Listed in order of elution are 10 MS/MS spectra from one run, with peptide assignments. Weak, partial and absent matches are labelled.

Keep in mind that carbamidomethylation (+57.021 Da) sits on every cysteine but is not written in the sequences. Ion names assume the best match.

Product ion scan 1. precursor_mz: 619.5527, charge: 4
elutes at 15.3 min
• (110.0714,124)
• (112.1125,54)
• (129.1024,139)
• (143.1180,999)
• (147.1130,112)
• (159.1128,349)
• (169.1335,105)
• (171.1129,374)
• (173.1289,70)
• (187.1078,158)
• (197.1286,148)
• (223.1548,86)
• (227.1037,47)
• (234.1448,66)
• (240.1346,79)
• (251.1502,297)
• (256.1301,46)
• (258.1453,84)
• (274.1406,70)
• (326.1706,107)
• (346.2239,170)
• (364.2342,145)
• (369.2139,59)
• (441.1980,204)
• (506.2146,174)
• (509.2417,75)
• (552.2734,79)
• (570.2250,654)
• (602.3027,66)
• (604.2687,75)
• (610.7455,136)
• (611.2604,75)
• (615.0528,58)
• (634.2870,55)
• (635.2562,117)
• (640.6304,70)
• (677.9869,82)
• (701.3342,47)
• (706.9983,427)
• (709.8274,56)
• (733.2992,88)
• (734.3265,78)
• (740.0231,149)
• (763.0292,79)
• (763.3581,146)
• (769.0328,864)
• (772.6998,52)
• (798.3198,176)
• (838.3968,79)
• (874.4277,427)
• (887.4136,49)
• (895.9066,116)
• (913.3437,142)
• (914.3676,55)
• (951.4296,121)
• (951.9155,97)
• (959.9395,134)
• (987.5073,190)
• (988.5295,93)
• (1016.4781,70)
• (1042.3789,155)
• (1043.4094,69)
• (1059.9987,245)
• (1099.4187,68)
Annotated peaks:
a2	143.1180
y22(3+)	769.0328
y20(3+)	706.9983
b2	171.1129
int(VS-CO)	159.1128
y20(2+)	1059.9987
int(VS)	187.1078
y21(3+)	740.0231
y1-H2O	129.1024
y18(2+)	959.9395
y18-NH3(2+)	951.4296
y17(2+)	895.9066
y1	147.1130
b3	258.1453
y19(3+)	677.9869
b3-H2O	240.1346
y11(2+)	552.2734
y16(2+)	838.3968
y19(2+)	1016.4781
y5(2+)	274.1406
precursor-H2O(4+)	615.0528
y14(2+)	709.8274
Putative IDs:
* AVSVSIQDKEGEEGAGNKEEAAEK | 90%

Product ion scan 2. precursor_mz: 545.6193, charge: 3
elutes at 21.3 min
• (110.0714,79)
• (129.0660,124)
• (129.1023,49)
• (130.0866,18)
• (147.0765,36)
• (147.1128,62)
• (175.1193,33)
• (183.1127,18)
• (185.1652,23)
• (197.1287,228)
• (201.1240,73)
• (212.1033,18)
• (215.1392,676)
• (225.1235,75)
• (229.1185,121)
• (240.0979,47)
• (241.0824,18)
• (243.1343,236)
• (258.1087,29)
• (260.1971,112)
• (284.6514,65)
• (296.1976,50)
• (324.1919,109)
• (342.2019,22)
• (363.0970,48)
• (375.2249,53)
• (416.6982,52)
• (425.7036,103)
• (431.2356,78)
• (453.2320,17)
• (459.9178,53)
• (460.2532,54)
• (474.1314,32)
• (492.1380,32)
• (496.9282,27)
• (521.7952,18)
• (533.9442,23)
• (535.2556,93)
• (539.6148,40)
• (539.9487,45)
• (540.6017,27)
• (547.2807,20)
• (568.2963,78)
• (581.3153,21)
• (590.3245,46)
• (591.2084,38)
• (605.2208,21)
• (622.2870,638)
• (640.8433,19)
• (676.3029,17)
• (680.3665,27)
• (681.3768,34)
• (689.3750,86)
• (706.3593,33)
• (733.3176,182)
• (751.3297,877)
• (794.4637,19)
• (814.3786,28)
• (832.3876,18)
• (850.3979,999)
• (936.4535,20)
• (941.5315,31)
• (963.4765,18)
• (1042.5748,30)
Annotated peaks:
y12(2+)	689.3750
imm. H	110.0714
y4	431.2356
y5	568.2963
y5(2+)	284.6514
y12(3+) iso1	460.2532
y12(3+)	459.9178
b2-H2O	240.0979
y10(2+)	590.3245
precursor-NH3(3+)	539.9487
precursor-H2O(3+)	539.6148
y6	681.3768
y1	175.1193
y8	941.5315
y9	1042.5748
b2	258.1087
y12-H2O(2+)	680.3665
y10-H2O(2+)	581.3153
b8-H2O	936.4535
y7	794.4637
y11(2+)	640.8433
b2-NH3	241.0824
y9(2+)	521.7952
b6-H2O	676.3029
Putative IDs:
* EQPTHTFLIHGAQR | 90%

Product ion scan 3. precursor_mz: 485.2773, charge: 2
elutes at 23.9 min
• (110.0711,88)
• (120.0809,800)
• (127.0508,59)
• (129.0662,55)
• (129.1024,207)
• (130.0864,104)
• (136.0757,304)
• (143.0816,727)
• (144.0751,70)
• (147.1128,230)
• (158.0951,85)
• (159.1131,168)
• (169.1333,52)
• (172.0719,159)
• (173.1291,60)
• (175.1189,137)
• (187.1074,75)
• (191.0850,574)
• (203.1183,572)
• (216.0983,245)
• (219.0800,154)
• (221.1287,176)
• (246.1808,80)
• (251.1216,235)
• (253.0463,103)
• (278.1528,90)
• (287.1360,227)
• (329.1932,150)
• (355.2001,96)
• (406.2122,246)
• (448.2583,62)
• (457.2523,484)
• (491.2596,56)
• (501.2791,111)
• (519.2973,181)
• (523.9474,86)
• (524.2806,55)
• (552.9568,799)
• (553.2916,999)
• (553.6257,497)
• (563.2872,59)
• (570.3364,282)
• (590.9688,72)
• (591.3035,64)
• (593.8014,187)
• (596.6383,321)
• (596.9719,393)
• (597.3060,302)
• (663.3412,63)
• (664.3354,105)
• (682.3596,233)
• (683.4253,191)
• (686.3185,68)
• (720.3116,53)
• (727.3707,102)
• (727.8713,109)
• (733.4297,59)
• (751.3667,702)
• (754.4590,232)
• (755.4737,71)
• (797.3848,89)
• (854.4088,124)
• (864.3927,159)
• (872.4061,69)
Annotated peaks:
y4	457.2523
y5	570.3364
b2	216.0983
y7	754.4590
b3	287.1360
y6	683.4253
y1	175.1189
y1-NH3	158.0951
Putative IDs:
* TNALLPANR | 90%
Further peaks fit a co-eluting peptide: SMSTDGLMK [z=2] - y1 147.1128, b2 219.0800, y2 278.1528, y4 448.2583, y5 563.2872, y6 664.3354, y7 751.3667

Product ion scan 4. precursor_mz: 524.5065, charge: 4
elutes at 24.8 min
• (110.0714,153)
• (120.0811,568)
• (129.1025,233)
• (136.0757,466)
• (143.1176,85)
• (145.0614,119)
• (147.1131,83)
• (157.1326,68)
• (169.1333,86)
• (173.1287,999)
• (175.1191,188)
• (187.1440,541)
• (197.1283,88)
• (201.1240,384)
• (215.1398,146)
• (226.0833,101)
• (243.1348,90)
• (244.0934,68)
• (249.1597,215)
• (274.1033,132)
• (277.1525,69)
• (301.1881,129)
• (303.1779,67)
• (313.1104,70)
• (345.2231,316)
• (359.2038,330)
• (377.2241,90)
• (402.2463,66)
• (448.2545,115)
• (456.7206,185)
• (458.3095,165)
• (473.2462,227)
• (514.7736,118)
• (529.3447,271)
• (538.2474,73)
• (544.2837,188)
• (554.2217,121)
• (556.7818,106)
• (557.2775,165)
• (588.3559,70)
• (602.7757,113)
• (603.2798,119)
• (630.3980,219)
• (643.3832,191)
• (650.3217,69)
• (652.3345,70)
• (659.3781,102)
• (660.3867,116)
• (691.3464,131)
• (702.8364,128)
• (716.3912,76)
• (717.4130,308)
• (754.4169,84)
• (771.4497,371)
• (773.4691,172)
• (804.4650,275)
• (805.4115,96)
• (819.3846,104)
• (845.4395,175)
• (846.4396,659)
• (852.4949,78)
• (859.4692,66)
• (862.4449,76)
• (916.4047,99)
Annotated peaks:
a2	173.1287
imm. F	120.0811
imm. Y	136.0757
b2	201.1240
y3	359.2038
y4	473.2462
y1	175.1191
y5	544.2837
imm. H	110.0714
y6	691.3464
b13(2+)	702.8364
b11(2+)	556.7818
Putative IDs:
* TVPHAHPATAEYEFANPSR | 90%

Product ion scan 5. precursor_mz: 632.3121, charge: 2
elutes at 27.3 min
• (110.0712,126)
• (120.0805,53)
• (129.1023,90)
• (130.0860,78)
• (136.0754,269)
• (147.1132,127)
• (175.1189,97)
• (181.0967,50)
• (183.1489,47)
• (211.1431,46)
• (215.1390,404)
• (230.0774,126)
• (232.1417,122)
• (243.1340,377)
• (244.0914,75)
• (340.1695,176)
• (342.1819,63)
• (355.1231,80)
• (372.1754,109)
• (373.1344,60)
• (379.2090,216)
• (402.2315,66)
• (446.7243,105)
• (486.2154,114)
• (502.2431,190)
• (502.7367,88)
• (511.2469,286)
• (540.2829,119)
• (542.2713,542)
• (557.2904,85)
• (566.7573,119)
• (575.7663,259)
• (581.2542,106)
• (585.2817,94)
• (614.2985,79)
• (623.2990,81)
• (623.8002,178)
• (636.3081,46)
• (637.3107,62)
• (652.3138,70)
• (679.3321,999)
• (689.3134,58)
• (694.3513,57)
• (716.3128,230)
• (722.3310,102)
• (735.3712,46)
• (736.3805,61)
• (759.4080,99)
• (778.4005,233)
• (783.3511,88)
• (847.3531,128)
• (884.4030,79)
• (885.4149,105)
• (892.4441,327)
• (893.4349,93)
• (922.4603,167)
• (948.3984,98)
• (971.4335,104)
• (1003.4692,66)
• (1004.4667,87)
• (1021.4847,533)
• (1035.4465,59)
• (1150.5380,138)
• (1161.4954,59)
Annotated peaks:
y5	679.3321
y4	542.2713
y8	1021.4847
a2	215.1390
b2	243.1340
y7	892.4441
y8(2+)	511.2469
imm. Y	136.0754
y9(2+)	575.7663
y6	778.4005
y3	379.2090
y8-H2O(2+)	502.2431
precursor-NH3(2+)	623.8002
y5(2+)	340.1695
y9	1150.5380
imm. H	110.0712
y2	232.1417
y9-H2O(2+)	566.7573
b4	486.2154
b3	372.1754
b7	885.4149
y7(2+)	446.7243
y1	175.1189
b5	585.2817
y8-NH3(2+)	502.7367
y8-NH3	1004.4667
a5	557.2904
precursor-H2O(2+)	623.2990
int(EEN-H2O)	355.1231
int(EN)	244.0914
y8-H2O	1003.4692
int(EEN)	373.1344
imm. F	120.0805
Putative IDs:
* LEENVHYFGR | 99%

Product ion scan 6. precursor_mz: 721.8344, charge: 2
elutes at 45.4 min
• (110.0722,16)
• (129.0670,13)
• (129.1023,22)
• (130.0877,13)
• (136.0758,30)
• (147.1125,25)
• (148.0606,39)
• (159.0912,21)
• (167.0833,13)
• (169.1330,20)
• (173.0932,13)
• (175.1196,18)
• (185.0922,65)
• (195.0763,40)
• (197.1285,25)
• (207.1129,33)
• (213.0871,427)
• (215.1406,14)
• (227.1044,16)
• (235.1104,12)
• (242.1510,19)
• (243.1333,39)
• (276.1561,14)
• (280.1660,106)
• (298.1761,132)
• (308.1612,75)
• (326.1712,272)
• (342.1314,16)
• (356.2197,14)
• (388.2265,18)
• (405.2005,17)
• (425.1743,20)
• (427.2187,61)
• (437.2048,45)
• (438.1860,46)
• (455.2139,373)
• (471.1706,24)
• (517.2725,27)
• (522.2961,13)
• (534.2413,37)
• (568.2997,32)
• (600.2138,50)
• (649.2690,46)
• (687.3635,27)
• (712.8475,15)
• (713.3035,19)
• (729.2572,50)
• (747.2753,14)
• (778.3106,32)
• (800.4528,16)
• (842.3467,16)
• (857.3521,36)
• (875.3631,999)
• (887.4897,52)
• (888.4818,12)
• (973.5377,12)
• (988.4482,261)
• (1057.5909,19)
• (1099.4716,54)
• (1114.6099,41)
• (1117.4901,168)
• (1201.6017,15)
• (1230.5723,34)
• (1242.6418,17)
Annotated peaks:
y7	875.3631
b2	213.0871
b4	455.2139
b3	326.1712
y8	988.4482
y9	1117.4901
a3	298.1761
b3-H2O	308.1612
a2	185.0922
a4	427.2187
y9-H2O	1099.4716
y7(2+)	438.1860
b4-H2O	437.2048
b2-H2O	195.0763
int(LE)	243.1333
y7-H2O	857.3521
y10	1230.5723
b5	568.2997
int(TL-H2O)	197.1285
y1	147.1125
y1-H2O	129.1023
precursor-NH3(2+)	713.3035
imm. H	110.0722
y2	276.1561
int(TL)	215.1406
int(LEI)	356.2197
y1-NH3	130.0877
Putative IDs:
* (pyro)-QTLEIAEDM(ox)HEK | 60%
* (pyro)-QTLEAIEDM(ox)HEK | 15%
The order of two neighbouring residues is in doubt.

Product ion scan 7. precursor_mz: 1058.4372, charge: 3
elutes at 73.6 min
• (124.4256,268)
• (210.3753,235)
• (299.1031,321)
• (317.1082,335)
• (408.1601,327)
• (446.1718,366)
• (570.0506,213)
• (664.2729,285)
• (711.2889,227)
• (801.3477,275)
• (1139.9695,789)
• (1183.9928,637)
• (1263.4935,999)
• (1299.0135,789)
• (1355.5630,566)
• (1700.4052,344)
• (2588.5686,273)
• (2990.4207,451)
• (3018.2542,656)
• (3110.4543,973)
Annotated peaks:
y21(2+)	1263.4935
y19(2+)	1139.9695
y22(2+)	1299.0135
y23(2+)	1355.5630
b3	317.1082
y6	711.2889
Putative IDs:
* DNSFLACSPLWSHECGSSYYTTGMCSR | 60%

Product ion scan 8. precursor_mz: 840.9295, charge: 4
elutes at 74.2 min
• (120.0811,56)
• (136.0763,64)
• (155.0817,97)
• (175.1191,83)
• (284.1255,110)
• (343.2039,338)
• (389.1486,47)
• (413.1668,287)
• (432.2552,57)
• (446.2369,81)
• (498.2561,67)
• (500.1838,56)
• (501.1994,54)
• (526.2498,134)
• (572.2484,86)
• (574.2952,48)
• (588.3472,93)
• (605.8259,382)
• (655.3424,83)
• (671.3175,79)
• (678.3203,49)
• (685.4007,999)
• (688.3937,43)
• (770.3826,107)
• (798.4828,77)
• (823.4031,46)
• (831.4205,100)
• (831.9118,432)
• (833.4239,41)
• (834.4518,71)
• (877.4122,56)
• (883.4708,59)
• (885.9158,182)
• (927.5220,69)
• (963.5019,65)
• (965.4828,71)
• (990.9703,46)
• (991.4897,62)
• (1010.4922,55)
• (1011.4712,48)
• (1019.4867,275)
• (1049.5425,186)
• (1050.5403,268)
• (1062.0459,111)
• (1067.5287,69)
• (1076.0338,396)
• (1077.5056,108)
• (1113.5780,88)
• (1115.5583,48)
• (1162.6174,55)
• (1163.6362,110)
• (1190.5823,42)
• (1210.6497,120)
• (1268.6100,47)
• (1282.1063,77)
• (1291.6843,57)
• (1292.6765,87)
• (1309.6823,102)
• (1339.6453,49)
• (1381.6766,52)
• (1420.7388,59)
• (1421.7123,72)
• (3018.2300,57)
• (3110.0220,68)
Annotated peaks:
y7	685.4007
b20(2+)	1076.0338
y12(2+)	605.8259
y7(2+)	343.2039
int(PGEE)	413.1668
b19(2+)	1019.4867
y20(2+)	1050.5403
b16(2+)	885.9158
int(PGEEL)	526.2498
y12	1210.6497
int(PGE)	284.1255
b7	770.3826
int(PG)	155.0817
y6	588.3472
y11	1113.5780
b5	572.2484
y1	175.1191
b6	671.3175
y8	798.4828
b24(2+)	1282.1063
b20-NH3(2+)	1067.5287
y9	927.5220
imm. Y	136.0763
b8	883.4708
y4	432.2552
b19-H2O(2+)	1010.4922
b10-H2O	1115.5583
b18(2+)	990.9703
b11	1190.5823
Putative IDs:
* EAYHAVVLSYGAEDHQPLGIPGEELPGVVSAR | 99%
Further peaks fit a co-eluting peptide: QMEQISQFLQAAER [z=2] - b3 389.1486, y4 446.2369, y5 574.2952, y7 834.4518, y9 1049.5425, y10 1162.6174

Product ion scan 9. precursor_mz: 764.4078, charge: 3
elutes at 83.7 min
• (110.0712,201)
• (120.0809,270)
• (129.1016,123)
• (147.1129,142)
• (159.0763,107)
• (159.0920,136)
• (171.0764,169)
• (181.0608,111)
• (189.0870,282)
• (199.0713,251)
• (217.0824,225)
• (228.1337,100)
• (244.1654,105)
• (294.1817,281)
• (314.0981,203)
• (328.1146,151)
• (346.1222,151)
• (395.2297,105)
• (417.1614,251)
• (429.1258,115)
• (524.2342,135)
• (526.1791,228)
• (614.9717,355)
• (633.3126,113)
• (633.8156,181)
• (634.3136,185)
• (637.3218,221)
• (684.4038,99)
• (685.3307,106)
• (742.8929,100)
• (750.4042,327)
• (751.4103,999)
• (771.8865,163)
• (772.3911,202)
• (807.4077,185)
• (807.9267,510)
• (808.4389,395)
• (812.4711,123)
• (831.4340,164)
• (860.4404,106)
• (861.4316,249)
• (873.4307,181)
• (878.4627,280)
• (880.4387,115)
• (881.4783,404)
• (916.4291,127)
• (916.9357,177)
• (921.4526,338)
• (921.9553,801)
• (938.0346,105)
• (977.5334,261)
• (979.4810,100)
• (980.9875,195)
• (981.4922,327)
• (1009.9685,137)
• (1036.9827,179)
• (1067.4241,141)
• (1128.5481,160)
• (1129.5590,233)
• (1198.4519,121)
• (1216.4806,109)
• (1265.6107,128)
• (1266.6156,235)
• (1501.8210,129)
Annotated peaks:
y13(2+)	751.4103
y15(2+)	881.4783
a2	189.0870
imm. F	120.0809
b4	417.1614
b2-H2O	199.0713
b2	217.0824
b7-H2O	772.3911
imm. H	110.0712
b3-H2O	328.1146
b3	346.1222
y13	1501.8210
y7	812.4711
y16(2+)	938.0346
y13-NH3(2+)	742.8929
y6	684.4038
Putative IDs:
* DTEALFLPEVNHLQGPLELR | 90%
Further peaks fit a co-eluting peptide: ESDPSDPNKDMVVQLIDDFK [z=3] - y1 147.1129, y2 294.1817, y4 524.2342, y5 637.3218, y6 750.4042, y7 878.4627, y8 977.5334, b11 1216.4806

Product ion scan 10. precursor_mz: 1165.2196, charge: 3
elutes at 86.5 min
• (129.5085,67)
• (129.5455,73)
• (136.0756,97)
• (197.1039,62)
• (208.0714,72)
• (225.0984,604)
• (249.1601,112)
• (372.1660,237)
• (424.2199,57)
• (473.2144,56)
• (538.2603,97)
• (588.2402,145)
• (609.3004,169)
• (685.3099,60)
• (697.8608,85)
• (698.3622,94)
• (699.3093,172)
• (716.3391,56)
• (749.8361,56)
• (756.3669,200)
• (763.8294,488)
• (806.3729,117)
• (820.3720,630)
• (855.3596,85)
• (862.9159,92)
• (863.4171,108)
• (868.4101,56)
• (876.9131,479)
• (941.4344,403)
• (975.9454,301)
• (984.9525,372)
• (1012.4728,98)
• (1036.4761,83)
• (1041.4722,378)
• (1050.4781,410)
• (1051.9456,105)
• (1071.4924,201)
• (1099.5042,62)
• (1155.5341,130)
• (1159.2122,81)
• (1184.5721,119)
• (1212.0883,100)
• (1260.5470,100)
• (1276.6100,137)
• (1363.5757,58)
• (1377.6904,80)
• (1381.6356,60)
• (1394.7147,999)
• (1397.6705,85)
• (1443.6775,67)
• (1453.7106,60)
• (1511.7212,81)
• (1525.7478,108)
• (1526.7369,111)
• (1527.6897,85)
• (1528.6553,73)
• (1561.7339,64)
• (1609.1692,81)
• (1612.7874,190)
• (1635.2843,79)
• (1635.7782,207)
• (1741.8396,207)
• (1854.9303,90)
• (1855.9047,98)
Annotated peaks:
y11	1394.7147
b14(2+)	820.3720
b2	225.0984
b13(2+)	763.8294
b15(2+)	876.9131
b18(2+)	1050.4781
b16(2+)	941.4344
b18-H2O(2+)	1041.4722
b17(2+)	984.9525
b17-H2O(2+)	975.9454
b3	372.1660
y14	1741.8396
y27(2+) iso1	1635.7782
y8	1071.4924
y6	756.3669
y13	1612.7874
b12(2+)	699.3093
y5	609.3004
b5	588.2402
b22(2+)	1276.6100
b20(2+)	1155.5341
y9	1184.5721
y14-NH3(2+) iso1	863.4171
y12	1525.7478
b11	1260.5470
b21(2+)	1212.0883
imm. Y	136.0756
y4	538.2603
y11(2+) iso1	698.3622
y14-NH3(2+)	862.9159
y15	1854.9303
y11(2+)	697.8608
precursor-H2O(3+)	1159.2122
y11-NH3	1377.6904
y27(2+)	1635.2843
y26(2+)	1561.7339
a2	197.1039
y24(2+)	1453.7106
y3	424.2199
b6	716.3391
b15-NH3(2+)	868.4101
b4	473.2144
Putative IDs:
* SHFTDKETGQEHELIESMPLLEWFANNYK | 99%

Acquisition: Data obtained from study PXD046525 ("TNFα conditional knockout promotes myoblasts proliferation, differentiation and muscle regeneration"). The sample was obtained from Mus musculus. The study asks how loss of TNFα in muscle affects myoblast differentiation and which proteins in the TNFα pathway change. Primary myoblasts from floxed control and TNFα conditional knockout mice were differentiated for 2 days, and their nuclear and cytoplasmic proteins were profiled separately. Nuclear/cytoplasmic protein kit extraction, sonication, acetone precipitation, trypsin digestion, DTT/IAA; nanoLC (EASY-nLC 1200, 25 cm C18, 90 min gradient) on Orbitrap Exploris 480 with FAIMS (-45/-65 V), DDA top-25 HCD. Sample conditions: material: primary myoblasts; genotype: floxed control (Tnf flox); time: 2 days differentiation; extract: cytoplasmic protein fraction. The digesting enzyme was trypsin. Instrument and fragmentation method: Orbitrap Exploris 480, HCD.